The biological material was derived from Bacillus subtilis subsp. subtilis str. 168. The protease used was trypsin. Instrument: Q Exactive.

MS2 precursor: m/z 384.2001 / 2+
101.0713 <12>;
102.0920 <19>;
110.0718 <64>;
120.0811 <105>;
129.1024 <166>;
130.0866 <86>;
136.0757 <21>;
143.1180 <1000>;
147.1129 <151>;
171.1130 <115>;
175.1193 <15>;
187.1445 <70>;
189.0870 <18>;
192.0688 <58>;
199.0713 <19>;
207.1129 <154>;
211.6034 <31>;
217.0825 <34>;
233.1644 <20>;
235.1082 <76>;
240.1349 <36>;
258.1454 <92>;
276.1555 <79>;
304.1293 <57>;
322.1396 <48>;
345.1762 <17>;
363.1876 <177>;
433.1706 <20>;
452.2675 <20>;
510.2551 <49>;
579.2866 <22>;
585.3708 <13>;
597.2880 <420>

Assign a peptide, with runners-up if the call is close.
- GISFSEK (prob. 99%)

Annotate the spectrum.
{"imm(F)": 120.0811, "y1-H2O": 129.1024, "y1-NH3": 130.0866, "a2": 143.1180, "y1": 147.1129, "b2": 171.1130, "internal SE-CO": 189.0870, "internal SE-H2O": 199.0713, "internal SF-CO": 207.1129, "internal SE": 217.0825, "internal SF": 235.1082, "b3-H2O": 240.1349, "b3": 258.1454, "y2": 276.1555, "internal SFS-H2O": 304.1293, "internal SFS": 322.1396, "y3-H2O": 345.1762, "y3": 363.1876, "y4": 510.2551, "y5": 597.2880}

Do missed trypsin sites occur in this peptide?
Missed cleavages: none.

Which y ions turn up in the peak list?
y1, y2, y3, y4 and y5.